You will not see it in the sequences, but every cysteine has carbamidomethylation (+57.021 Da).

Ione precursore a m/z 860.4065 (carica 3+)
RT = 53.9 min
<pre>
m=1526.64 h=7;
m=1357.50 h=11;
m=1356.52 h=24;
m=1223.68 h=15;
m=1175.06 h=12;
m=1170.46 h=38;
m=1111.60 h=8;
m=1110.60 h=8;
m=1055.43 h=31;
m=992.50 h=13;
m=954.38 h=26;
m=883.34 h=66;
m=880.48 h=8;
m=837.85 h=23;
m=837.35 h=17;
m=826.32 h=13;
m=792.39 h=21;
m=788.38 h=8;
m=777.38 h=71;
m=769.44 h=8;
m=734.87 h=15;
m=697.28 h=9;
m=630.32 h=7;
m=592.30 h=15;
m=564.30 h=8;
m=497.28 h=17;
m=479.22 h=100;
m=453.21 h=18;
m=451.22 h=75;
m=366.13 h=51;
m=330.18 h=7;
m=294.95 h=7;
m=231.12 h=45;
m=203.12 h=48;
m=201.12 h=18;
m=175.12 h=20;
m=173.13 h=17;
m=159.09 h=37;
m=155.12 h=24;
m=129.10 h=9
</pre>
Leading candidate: VMVDGKPVNLGLWDTAGQ[Deamidated]EDYDR, 0.99
Modified residues: deamidation on Q18
Calculated mass: 2578.2010 Da
Intensity explained: 45%
Bonds covered: 14 of 22
Neutral mass: 2578.198 Da
Order taken from the database: V1-M2, D4-K6, P7-L10, E19-D20, Y21-D22
Matched peaks: immonium W at 159.09, y1 at 175.12, a2 at 203.12, b2 at 231.12, b3 at 330.18, y3 at 453.21, b6 at 630.32, y5 at 697.28, y6 at 826.32, y7 at 883.34, y8 at 954.38, y9 at 1055.43, b11 at 1110.60, b11 isotope at 1111.60, y10 at 1170.46, y21++ at 1175.06, b12 at 1223.68, y11 at 1356.52, y13 at 1526.64

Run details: The sample derives from Homo sapiens. Fragmentation used: HCD.